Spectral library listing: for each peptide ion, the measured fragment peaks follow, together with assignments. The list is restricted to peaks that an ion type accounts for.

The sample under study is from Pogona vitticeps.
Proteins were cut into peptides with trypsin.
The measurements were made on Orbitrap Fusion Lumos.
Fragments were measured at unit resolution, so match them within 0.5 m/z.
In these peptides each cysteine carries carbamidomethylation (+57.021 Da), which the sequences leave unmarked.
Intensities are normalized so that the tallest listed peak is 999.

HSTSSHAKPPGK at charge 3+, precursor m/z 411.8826
301.2	110	y3
398.3	468	y4
406.1	999	parent-18^3
418.9	106	b8^2
467.5	109	b9^2
482.2	131	b5-18
500.3	177	b5
526.4	114	y5
548.9	286	y11^2
597.5	183	y6
P(correct): 0.99